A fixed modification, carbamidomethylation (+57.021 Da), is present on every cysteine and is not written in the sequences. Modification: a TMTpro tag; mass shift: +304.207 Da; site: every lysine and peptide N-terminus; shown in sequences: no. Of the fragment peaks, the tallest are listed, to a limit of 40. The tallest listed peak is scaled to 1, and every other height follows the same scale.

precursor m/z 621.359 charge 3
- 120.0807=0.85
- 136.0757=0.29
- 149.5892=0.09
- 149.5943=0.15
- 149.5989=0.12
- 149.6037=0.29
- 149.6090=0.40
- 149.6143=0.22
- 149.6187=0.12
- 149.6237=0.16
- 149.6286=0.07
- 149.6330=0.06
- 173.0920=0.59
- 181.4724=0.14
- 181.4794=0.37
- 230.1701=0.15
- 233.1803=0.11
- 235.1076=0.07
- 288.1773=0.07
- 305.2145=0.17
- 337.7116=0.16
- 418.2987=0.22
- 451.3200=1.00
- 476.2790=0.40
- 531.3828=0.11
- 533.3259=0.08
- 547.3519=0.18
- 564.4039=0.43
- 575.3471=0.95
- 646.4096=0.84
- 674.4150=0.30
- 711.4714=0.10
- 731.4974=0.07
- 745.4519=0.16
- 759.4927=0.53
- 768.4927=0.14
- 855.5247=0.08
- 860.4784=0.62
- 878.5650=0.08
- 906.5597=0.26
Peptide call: GNVVADFSGFLK, 0.99
Modifications: only the fixed ones
Calculated monoisotopic mass: 1861.0595 Da
Matched intensity: 49%
Backbone bonds with an ion: 10 of 11
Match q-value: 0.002
Specificity: one end was not made by the enzyme
Order not fixed by the main ion series: G1-N2
Peak assignments:
120.0807  imm F
235.1076  int(FS)
305.2145  tag ion
451.3200  y1
476.2790  b2
547.3519  a3
564.4039  y2
575.3471  b3
674.4150  b4
711.4714  y3
745.4519  b5
768.4927  y4
855.5247  y5
860.4784  b6

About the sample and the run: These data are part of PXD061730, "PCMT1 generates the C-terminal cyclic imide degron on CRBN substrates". Species listed for the study: Homo sapiens and Mus musculus. Sample conditions: run type: fraction series; material: hippocampus; tmt channels: wild type and Crbn knockout mice (4 each); fraction: 4. Proteolysis: trypsin. Acquired on Orbitrap Eclipse with HCD.